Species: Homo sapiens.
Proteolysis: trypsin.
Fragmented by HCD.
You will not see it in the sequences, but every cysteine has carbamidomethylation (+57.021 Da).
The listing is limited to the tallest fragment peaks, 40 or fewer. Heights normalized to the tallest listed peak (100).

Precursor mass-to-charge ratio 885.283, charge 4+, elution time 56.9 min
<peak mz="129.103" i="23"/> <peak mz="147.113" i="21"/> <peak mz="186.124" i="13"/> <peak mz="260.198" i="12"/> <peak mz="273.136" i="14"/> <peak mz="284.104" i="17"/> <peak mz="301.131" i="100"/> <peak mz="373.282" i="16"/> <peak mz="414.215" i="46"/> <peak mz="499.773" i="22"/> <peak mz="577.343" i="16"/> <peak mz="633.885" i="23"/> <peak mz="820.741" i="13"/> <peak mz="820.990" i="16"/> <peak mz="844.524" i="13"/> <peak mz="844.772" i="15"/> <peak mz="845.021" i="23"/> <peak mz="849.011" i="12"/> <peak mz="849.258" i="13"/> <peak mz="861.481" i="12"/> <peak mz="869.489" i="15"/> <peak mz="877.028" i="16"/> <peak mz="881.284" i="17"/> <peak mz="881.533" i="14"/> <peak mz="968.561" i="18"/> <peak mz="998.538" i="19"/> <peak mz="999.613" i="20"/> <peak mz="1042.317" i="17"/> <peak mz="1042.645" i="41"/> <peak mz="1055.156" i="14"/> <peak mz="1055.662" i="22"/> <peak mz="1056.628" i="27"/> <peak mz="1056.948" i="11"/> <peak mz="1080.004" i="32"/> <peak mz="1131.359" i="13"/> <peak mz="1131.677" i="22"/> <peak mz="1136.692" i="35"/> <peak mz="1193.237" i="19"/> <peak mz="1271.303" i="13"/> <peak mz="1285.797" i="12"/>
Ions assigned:
y1	147.11
y2	260.20
y3	373.28
y7	861.48
y8	998.54
y8++	499.77
y17++	1055.16
y18++	1136.69
y19++	1193.24
y21++	1285.80
y25+++	999.61
y26+++	1042.32
y27+++	1080.00
y28++++	844.52
b2	301.13
b3	414.22
b7	869.49
b8	968.56
b10++	577.34
b11++	633.89
y1-H2O	129.10
a2	273.14
int GK	186.12
y28++++ isotope	844.77
y28++++ 2nd isotope	845.02
y26+++ isotope	1042.65
y17++ isotope	1055.66
Sequence: YHLKDVIVGKIYFLLVRIKIKHMEIDIIK, 90%
Chemical formula: C170H281N41O38S; Cleavages seen: 14 of 28; Source protein: Vacuolar protein sorting-associated protein 26B (VPS26B, Q4G0F5); Taxon: Homo sapiens; Residues the ladder does not order: D5-I7, G9-K10, F13-K21, M23-D26